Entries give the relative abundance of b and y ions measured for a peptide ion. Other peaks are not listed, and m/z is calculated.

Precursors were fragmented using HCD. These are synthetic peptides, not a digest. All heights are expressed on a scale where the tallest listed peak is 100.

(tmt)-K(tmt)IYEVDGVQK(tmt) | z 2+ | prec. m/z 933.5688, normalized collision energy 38
376.276 ... 58 (y1)
504.334 ... 43 (y2)
587.428 ... 84 (b1)
603.403 ... 7 (y3)
603.860 ... 10 (b6++)
632.371 ... 9 (b7++)
660.424 ... 100 (y4)
681.905 ... 3 (b8++)
700.512 ... 27 (b2)
745.935 ... 3 (b9++)
775.451 ... 20 (y5)
863.576 ... 20 (b3)
874.520 ... 15 (y6)
992.618 ... 35 (b4)
1003.562 ... 8 (y7)
1091.687 ... 13 (b5)
1166.625 ... 19 (y8)
1206.714 ... 61 (b6)
1263.735 ... 15 (b7)
1279.710 ... 13 (y9)
1362.803 ... 13 (b8)
1490.862 ... 7 (b9)

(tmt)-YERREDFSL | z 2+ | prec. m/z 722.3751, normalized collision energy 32
219.134 ... 1 (y2)
393.234 ... 2 (b1)
417.743 ... 14 (b4++)
461.741 ... 3 (y7++)
482.264 ... 7 (b5++)
522.276 ... 17 (b2)
539.778 ... 100 (b6++)
613.312 ... 6 (b7++)
656.828 ... 11 (b8++)
678.377 ... 5 (b3)
766.373 ... 3 (y6)
922.474 ... 8 (y7)

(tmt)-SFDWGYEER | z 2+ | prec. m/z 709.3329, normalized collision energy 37
175.119 ... 64 (y1)
304.162 ... 30 (y2)
317.202 ... 16 (b1)
433.204 ... 2 (y3)
464.271 ... 11 (b2)
579.298 ... 85 (b3)
596.267 ... 5 (y4)
653.289 ... 10 (y5)
765.377 ... 10 (b4)
822.398 ... 42 (b5)
839.368 ... 100 (y6)
954.395 ... 8 (y7)
985.462 ... 20 (b6)
1101.464 ... 8 (y8)
1114.504 ... 14 (b7)

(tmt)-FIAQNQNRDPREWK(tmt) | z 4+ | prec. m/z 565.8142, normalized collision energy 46
281.681 ... 1 (y2++)
376.276 ... 33 (y1)
377.239 ... 49 (b1)
424.253 ... 6 (y4++)
472.779 ... 100 (y5++)
490.323 ... 37 (b2)
561.360 ... 26 (b3)
562.355 ... 32 (y2)
601.336 ... 7 (b8++)
658.849 ... 11 (b9++)
689.418 ... 11 (b4)
691.398 ... 18 (y3)
786.416 ... 8 (y10++)
803.461 ... 5 (b5)
931.520 ... 1 (b6)
1045.563 ... 3 (b7)

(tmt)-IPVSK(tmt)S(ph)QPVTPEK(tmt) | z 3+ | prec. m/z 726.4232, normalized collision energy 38
301.689 ... 4 (y3++)
343.254 ... 100 (b1)
376.276 ... 33 (y1)
440.307 ... 3 (b2)
450.274 ... 2 (y6++)
492.336 ... 9 (b5++)
505.318 ... 5 (y2)
514.303 ... 2 (y7++)
539.375 ... 5 (b3)
602.371 ... 67 (y3)
626.407 ... 2 (b4)
703.419 ... 29 (y4)
802.487 ... 3 (y5)
899.540 ... 24 (y6)
918.008 ... 7 (y12++)
1027.599 ... 3 (y7)

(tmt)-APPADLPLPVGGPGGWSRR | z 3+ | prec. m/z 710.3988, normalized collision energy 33
175.119 ... 7 (y1)
301.207 ... 32 (b1)
398.260 ... 2 (b2)
408.217 ... 3 (y7++)
436.728 ... 2 (y8++)
465.239 ... 2 (y9++)
563.299 ... 19 (y11++)
566.350 ... 1 (b4)
668.368 ... 10 (y13++)
681.377 ... 55 (b5)
724.910 ... 100 (y14++)
782.423 ... 1 (y15++)
794.461 ... 18 (b6)
817.942 ... 1 (y16++)
866.468 ... 3 (y17++)
914.995 ... 20 (y18++)
929.470 ... 2 (y9)
978.039 ... 2 (b18++)
1004.598 ... 5 (b8)
1125.591 ... 4 (y11)

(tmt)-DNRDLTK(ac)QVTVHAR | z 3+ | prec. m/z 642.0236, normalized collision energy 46
175.119 ... 100 (y1)
246.156 ... 15 (y2)
308.174 ... 11 (b3++)
345.197 ... 41 (b1)
365.688 ... 35 (b4++)
383.215 ... 27 (y3)
459.240 ... 14 (b2)
482.283 ... 16 (y4)
557.806 ... 25 (b7++)
583.331 ... 28 (y5)
621.836 ... 62 (b8++)
671.370 ... 22 (b9++)
682.399 ... 22 (y6)
721.894 ... 10 (b10++)
730.368 ... 7 (b4)
790.437 ... 13 (y13++)
810.458 ... 22 (y7)
944.500 ... 13 (b6)
980.564 ... 11 (y8)
1081.611 ... 7 (y9)

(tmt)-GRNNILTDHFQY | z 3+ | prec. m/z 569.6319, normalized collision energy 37
182.081 ... 2 (y1)
336.193 ... 1 (b4++)
392.735 ... 2 (b5++)
449.277 ... 2 (b6++)
499.801 ... 2 (b7++)
557.314 ... 100 (b8++)
625.844 ... 15 (b9++)
1113.621 ... 8 (b8)